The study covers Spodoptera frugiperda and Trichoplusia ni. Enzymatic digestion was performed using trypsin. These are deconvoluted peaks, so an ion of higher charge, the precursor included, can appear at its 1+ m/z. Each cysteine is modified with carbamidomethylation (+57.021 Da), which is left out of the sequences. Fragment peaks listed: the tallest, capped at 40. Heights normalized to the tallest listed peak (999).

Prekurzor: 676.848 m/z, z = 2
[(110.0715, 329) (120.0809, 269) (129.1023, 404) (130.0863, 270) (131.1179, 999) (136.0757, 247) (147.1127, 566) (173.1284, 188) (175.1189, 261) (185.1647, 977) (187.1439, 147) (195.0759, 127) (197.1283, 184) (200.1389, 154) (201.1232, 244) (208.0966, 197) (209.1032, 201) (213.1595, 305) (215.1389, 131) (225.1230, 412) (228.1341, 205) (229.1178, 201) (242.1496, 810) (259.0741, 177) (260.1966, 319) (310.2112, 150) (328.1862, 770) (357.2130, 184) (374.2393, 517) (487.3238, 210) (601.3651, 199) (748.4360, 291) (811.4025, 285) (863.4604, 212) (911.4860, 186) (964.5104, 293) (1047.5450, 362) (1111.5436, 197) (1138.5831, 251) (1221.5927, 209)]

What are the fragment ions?
147.1127 [y(1)]; 260.1966 [y(2)]; 374.2393 [y(3)]; 487.3238 [y(4)]; 601.3651 [y(5)]; 748.4360 [y(6)]; 863.4604 [y(7)]; 964.5104 [y(8)]; 1111.5436 [y(9)]; 242.1496 [b(2)]; 129.1023 [y(1)-18]; 130.0863 [y(1)-17]; 357.2130 [y(3)-17]; 1047.5450 [y(9)-64]; 1221.5927 [y(10)-18]; 225.1230 [b(2)-17]; 120.0809 [imm. F]

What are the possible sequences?
LQM(ox)TDFNINLK
ID confidence: 99%
Competing matches: none

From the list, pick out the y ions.
y1, y2, y3, y4, y5, y6, y7, y8 and y9.

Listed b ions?
b2.

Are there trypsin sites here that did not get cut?
No missed sites.